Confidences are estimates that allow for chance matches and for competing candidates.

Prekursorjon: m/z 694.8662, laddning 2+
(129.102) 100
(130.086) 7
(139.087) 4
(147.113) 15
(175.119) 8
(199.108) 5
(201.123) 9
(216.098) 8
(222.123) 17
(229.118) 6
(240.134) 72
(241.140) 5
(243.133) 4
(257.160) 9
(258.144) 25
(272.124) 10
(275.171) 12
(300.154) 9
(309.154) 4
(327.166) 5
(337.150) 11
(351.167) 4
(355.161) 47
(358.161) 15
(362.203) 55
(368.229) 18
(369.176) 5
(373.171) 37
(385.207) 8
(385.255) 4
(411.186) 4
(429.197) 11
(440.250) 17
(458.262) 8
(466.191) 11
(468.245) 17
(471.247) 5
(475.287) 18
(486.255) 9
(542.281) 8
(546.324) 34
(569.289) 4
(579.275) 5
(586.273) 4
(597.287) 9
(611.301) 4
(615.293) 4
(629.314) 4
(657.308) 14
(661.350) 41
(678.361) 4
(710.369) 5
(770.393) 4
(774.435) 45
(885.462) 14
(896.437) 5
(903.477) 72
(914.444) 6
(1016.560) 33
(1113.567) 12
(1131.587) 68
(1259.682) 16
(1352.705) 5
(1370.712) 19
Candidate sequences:
* EKDIEIDALSQK, probability 99%
Precursor mass error: -1.2 ppm; Backbone bonds with an ion: 11 of 11; Neutral mass: 1387.718 Da
Assigned peaks: y1-H2O = 129.102, y1-NH3 = 130.086, y1 = 147.113, int(LS) = 201.123, int(SQ) = 216.098, int(DI) = 229.118, b2-H2O = 240.134, int(IE) = 243.133, y2-H2O = 257.160, b2 = 258.144, y2 = 275.171, int(IDA) = 300.154, b3-H2O = 355.161, int(DIE) = 358.161, y3 = 362.203, b3 = 373.171, int(EIDA) = 429.197, y4-NH3 = 458.262, b4-H2O = 468.245, int(DIEI) = 471.247, y4 = 475.287, b4 = 486.255, y5 = 546.324, b5-H2O = 597.287, b5 = 615.293, y6 = 661.350, b6-H2O = 710.369, y7 = 774.435, y8-H2O = 885.462, b8-H2O = 896.437, y8 = 903.477, b8 = 914.444, y9 = 1016.560, y10-H2O = 1113.567, y10 = 1131.587, y11 = 1259.682

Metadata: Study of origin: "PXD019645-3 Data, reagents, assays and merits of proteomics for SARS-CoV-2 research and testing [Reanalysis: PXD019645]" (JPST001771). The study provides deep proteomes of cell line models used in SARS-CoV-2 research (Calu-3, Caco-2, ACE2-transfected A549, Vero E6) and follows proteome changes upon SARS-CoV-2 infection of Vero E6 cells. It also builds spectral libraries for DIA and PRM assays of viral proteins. Cell lysates digested, peptides fractionated into many fractions (possibly stable isotope labelled), analysed by LC-MS/MS on an Orbitrap Fusion Lumos; reanalysed with MaxQuant. Conditions of this sample: material: cells. The digestion used trypsin. Note that the instrument was Orbitrap Fusion Lumos.